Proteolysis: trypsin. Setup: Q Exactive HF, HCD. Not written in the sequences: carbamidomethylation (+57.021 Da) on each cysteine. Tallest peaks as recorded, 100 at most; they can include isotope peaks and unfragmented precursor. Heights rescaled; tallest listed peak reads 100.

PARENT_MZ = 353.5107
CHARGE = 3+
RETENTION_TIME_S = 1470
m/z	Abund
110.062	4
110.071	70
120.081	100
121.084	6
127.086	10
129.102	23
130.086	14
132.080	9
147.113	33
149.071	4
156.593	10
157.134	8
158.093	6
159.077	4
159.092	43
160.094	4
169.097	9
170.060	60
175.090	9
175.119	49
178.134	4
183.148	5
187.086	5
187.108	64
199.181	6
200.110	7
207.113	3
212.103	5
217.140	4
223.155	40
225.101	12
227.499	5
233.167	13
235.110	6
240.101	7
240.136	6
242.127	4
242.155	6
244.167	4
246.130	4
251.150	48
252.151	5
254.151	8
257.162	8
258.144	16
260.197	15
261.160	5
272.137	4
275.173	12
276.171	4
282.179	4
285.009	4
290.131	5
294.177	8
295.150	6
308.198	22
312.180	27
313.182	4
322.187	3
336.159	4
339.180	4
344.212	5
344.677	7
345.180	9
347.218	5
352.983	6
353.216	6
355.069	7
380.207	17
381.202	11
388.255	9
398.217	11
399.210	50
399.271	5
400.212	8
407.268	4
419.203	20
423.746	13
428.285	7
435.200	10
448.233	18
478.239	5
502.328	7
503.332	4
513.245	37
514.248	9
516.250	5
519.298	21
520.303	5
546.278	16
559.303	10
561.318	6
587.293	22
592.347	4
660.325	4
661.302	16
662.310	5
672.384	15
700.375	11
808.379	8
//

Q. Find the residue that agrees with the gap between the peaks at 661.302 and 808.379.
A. Difference 147.077, in line with phenylalanine (F) (residue mass 147.068).

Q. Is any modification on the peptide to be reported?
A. No, none.

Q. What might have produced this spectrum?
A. HLFDFSHR
Assignment confidence: near certain, 99%

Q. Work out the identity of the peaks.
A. F immonium at 120.081, H immonium at 110.071, y3 at 399.210, y1 at 175.119, b2 at 251.150, a2 at 223.155, b4 at 513.245, y2 at 312.180, b3-18 at 380.207, y4 at 546.278, y5 at 661.302, y3-18 at 381.202, b3 at 398.217, y2^2+ at 156.593, b4 iso1 at 514.248, y3 iso1 at 400.212, y6 at 808.379, y3^2+ at 200.110, y2-17 at 295.150, y1-17 at 158.093, F immonium iso1 at 121.084, int. LF at 261.160, y5 iso1 at 662.310, b2 iso1 at 252.151, b5 at 660.325, y2 iso1 at 313.182

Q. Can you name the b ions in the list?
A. b2, b3, b4 and b5.

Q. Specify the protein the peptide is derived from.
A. Galectin-4 (LGALS4, Q3T0D6), residues 302 to 309 (other genes whose proteins hold it: 1).